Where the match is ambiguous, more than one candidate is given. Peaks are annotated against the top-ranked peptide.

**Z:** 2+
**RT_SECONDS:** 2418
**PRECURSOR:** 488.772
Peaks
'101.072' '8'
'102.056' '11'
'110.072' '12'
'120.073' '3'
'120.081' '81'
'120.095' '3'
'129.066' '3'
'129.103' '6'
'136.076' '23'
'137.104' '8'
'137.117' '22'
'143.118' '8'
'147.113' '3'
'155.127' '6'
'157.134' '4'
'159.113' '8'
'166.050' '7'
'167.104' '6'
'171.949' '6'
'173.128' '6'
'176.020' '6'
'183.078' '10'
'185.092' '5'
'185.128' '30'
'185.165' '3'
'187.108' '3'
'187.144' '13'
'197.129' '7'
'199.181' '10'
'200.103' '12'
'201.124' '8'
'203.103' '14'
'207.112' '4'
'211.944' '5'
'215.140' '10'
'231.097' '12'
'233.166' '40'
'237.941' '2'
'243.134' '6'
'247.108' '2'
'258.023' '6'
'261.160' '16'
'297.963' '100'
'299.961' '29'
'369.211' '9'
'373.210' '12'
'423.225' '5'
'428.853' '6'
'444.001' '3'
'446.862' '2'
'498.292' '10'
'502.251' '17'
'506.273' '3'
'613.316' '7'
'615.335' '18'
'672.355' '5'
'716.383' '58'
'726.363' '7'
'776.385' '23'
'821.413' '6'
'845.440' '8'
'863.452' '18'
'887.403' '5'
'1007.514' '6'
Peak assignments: 185.128: y1 +R[Label:13C(6)15N(4)] | 373.210: y3 +ST | 502.251: y4 +E | 615.335: y5 +I | 716.383: y6 +T | 863.452: y7 +F | 261.160: b2 +IF | 845.440: y7-H2O | 423.225: y7-H2O²⁺ | 233.166: a2 | 102.056: immonium E | 120.081: immonium F
Call: IFTIESTR[Label:13C(6)15N(4)]
Reliability: 0.99
Modifications: a heavy SILAC label on R8
Backbone bonds with an ion: 6 of 7
Source protein: Cytoplasmic dynein 1 heavy chain 1 (DYNC1H1, Q14204)
Measured neutral mass: 975.529 Da
Order not fixed by the main ion series: S6-T7

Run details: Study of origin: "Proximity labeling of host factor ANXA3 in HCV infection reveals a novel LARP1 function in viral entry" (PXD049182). The study looks for host proteins near annexin A3 (ANXA3) in hepatitis C virus-infected hepatoma cells, using BioID2 proximity labeling with SILAC quantification. ANXA3-BioID2 or BioID2-only cells, HCV-infected or uninfected, were biotin-labeled. Sample details: organism: Homo sapiens; hepatitis C virus; strain: Huh7.5; material: cell lysate streptavidin pull-down; extract: biotinylated proteins, streptavidin enrichment, in-gel trypsin digest. Proteins were digested with trypsin. Acquisition details: instrument Q Exactive, fragmentation HCD.